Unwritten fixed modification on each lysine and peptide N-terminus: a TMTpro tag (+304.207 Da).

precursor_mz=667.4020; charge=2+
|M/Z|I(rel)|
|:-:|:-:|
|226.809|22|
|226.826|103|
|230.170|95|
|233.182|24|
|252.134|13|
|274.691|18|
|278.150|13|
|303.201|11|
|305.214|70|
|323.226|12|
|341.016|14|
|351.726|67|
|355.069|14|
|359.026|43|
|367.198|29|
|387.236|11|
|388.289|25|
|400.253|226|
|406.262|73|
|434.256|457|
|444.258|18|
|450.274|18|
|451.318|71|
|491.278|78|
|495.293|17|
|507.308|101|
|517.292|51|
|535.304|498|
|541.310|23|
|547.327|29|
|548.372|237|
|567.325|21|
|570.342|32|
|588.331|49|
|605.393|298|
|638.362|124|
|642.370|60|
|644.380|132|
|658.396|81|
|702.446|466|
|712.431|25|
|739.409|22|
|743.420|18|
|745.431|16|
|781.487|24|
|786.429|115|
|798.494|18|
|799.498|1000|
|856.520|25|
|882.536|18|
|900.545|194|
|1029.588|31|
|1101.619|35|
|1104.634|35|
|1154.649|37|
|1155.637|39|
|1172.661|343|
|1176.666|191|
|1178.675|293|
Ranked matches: {"ETPPGPK": "99%"}
Formula: C48[13C]14H102N10[15N]4O17
Calculated monoisotopic mass: 1332.7898 Da
Cleavages seen: 6 of 6
Measured neutral mass: 1332.789 Da
Order taken from the database: none
Peak identities:
y1 451.32
y2 548.37
y3 605.39
y4 702.45
y4 2+ 351.73
y5 799.50
y5 2+ 400.25
y6 900.55
b1 434.26
b2 535.30
b5 786.43
y6-H2O 882.54
b2-H2O 517.29
a1 406.26
a2 507.31
p-H2O 2+ 658.40
int PPG 252.13
tag ion 305.21

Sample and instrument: For digestion, trypsin was used. The experiment used Orbitrap Fusion Lumos as its mass spectrometer.